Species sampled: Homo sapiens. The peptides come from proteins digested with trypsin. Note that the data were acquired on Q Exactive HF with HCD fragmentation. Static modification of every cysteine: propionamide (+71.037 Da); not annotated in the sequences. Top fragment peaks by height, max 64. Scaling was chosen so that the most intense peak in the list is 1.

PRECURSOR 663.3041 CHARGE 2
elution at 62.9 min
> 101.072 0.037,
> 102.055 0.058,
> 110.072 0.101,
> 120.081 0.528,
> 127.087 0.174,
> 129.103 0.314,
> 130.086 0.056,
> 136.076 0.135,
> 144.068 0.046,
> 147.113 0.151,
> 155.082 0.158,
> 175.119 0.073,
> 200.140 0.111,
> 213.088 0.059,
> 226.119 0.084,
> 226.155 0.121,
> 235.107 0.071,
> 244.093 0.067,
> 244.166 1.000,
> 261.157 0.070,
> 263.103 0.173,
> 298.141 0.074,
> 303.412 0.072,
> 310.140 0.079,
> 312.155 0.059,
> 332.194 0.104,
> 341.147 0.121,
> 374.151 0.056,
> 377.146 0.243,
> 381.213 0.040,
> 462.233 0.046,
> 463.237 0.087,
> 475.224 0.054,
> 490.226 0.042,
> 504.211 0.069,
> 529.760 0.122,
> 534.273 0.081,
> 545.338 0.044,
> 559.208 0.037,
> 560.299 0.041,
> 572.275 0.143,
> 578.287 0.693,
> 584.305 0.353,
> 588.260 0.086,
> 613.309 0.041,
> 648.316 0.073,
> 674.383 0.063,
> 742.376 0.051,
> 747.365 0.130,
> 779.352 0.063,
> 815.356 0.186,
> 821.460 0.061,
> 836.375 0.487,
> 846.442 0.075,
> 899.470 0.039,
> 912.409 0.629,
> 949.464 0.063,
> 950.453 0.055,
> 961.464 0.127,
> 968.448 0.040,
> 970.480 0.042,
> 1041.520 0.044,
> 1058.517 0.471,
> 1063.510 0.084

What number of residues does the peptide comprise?
It has 12 residues.

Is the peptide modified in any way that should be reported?
No, nothing to report.

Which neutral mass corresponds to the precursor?
1324.594 Da [(m/z − 1.00728) × 2].

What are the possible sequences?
{"FDNIGMNAMANK": "99%"}

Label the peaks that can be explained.
Imm-F 120.081
y1-H2O 129.103
y1-NH3 130.086
y1 147.113
a2 235.107
y2 261.157
b2 263.103
y3 332.194
int(GMNA) 374.151
b3 377.146
a4 462.233
y4 463.237
b4 490.226
y5 534.273
y6 648.316
y7 779.352
y8 836.375
y9 949.464
y10 1063.510

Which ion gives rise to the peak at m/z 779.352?
It is y7 at m/z 779.352: the last 7 residues (MNAMANK), charge 1+.

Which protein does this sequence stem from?
CCAAT/enhancer-binding protein zeta (CEBPZ, Q03701), residues 994 to 1005.

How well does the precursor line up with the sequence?
The m/z should be 663.3025 in theory, so the error is +2.5 ppm.